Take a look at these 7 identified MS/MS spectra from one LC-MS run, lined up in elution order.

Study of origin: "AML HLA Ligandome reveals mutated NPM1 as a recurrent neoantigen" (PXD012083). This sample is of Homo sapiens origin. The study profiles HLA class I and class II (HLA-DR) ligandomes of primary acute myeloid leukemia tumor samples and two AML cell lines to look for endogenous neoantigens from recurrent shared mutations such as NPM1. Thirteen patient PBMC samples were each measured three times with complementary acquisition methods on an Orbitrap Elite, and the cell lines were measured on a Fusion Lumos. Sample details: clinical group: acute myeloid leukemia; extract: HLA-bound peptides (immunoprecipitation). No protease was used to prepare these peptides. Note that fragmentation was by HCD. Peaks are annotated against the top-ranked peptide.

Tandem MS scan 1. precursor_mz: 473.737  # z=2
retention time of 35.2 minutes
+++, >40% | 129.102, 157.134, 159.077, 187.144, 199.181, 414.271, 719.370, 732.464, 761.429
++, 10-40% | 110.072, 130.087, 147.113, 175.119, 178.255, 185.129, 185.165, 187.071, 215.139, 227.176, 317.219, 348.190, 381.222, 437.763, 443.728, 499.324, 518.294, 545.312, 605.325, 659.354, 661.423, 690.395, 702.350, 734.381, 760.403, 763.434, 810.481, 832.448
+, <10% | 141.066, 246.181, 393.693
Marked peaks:
147.11 y1
246.18 y2
317.22 y3
414.27 y4
545.31 y5
659.35 y6
760.40 y7
187.07 b2
129.10 y1-H2O
130.09 y1-NH3
159.08 a2
Putative IDs: {"DATNMPAVK": "99%"}
Cleavages seen: 7 of 8
Organism: Homo sapiens
Observed mass: 945.459 Da

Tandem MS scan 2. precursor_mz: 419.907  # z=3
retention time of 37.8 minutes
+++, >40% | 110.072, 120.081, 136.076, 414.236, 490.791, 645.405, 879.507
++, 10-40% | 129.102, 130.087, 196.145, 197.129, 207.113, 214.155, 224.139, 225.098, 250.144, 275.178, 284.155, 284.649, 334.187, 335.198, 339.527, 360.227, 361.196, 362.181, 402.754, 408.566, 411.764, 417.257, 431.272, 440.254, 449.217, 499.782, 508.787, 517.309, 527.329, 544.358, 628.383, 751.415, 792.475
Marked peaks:
431.27 y3
544.36 y4
645.41 y5
792.48 y6
879.51 y7
440.25 y7++
508.79 y8++
339.53 y8+++
129.10 y1-H2O
130.09 y1-NH3
527.33 y4-NH3
628.38 y5-NH3
499.78 y8-H2O++
224.14 b2-H2O
361.20 b3-H2O
362.18 b3-NH3
449.22 b4-NH3
214.16 a2
414.24 precursor-NH3+++
225.10 int(HS)
110.07 immonium H
120.08 immonium F
Putative IDs: {"QLHSFTLRQK": "99%"}
Cleavages seen: 6 of 9
Organism: Homo sapiens
Observed mass: 1256.699 Da

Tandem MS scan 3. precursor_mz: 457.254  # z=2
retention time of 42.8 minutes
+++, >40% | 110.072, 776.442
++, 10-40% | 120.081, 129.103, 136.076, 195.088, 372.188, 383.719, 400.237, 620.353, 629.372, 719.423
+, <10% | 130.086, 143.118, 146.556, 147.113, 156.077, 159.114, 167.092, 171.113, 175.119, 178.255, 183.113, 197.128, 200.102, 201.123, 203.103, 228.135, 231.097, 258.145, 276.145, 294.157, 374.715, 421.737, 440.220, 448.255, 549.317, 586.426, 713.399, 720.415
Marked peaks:
549.32 y4
620.35 y5
719.42 y6
776.44 y7
195.09 b2
294.16 b3
374.72 b7++
276.15 b3-H2O
167.09 a2
448.26 precursor-H2O++
143.12 int(VA-CO)
171.11 int(VA)
200.10 int(AQ)
228.14 int(QV)
110.07 immonium H
120.08 immonium F
Putative IDs: {"HGVAQVRF": "99%"}
Cleavages seen: 5 of 7
Organism: Homo sapiens
Observed mass: 912.493 Da

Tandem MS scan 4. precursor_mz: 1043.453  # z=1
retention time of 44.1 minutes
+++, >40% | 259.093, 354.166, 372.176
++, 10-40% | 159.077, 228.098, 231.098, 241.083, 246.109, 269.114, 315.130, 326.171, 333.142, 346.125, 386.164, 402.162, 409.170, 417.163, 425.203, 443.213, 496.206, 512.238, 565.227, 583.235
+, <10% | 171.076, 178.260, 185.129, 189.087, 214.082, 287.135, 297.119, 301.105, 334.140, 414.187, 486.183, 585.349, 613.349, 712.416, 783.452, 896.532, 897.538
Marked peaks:
269.11 y2
259.09 b2
372.18 b3
443.21 b4
409.17 y4-H2O
496.21 y5-H2O
583.24 y6-H2O
512.24 b5-H2O
231.10 a2
228.10 int(ASS-H2O)
246.11 int(ASS)
333.14 int(SSGT)
Putative IDs: {"EEIASSGTSY": "90%"}
Cleavages seen: 4 of 9
Organism: Homo sapiens
Observed mass: 1042.446 Da

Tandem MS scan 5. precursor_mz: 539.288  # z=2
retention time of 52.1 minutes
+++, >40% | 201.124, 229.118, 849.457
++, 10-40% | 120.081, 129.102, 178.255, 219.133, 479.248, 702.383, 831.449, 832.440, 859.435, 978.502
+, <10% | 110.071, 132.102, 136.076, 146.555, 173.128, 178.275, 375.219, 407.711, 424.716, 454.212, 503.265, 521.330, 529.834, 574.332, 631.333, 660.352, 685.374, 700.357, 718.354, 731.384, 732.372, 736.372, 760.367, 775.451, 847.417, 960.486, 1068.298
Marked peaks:
132.10 y1
219.13 y2
574.33 y5
702.38 y6
849.46 y7
978.50 y8
229.12 b2
660.35 b5
731.38 b6
859.44 b7
831.45 y7-H2O
832.44 y7-NH3
960.49 y8-H2O
201.12 a2
120.08 immonium F
Putative IDs: {"VEFQRAQSL": "99%"}
Cleavages seen: 8 of 8
Organism: Homo sapiens
Observed mass: 1076.561 Da

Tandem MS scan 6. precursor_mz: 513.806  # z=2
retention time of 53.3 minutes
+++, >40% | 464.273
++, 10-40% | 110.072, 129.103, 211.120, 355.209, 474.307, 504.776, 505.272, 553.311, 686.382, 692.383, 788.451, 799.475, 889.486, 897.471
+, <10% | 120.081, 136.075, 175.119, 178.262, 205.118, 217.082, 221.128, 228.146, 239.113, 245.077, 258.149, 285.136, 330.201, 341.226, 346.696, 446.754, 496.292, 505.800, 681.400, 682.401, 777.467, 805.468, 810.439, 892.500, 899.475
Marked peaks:
205.12 y2
474.31 y4
686.38 y6
799.48 y7
228.15 b2
341.23 b3
553.31 b5
355.21 b6++
211.12 b2-NH3
692.38 b6-NH3
346.70 b6-NH3++
805.47 b7-NH3
892.50 b8-NH3
446.75 b8-NH3++
Putative IDs: {"ARLPDRLSV": "99%"}
Cleavages seen: 5 of 8
Organism: Homo sapiens
Observed mass: 1025.597 Da

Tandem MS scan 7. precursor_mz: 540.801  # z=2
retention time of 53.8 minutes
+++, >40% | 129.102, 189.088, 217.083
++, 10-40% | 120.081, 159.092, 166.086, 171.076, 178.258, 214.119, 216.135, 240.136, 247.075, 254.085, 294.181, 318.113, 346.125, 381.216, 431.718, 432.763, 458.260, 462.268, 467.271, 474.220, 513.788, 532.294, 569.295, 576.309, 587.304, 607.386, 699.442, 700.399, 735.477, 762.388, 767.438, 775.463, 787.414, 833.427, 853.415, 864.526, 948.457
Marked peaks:
166.09 y1
294.18 y2
381.22 y3
607.39 y5
735.48 y6
864.53 y7
432.76 y7++
217.08 b2
346.13 b3
474.22 b4
587.30 b5
700.40 b6
787.41 b7
458.26 b8++
569.30 b5-H2O
189.09 a2
532.29 precursor-NH3++
216.14 int(SK)
120.08 immonium F
Putative IDs: {"SEEKLISKF": "99%"}
Cleavages seen: 7 of 8
Organism: Homo sapiens
Observed mass: 1079.587 Da
Probable co-eluting peptide: MDAWNTVSR (2+, m/z 540.25): b2 247.08, b3 318.11, y4 462.27, y5 576.31, y6 762.39, y7 833.43, y8 948.46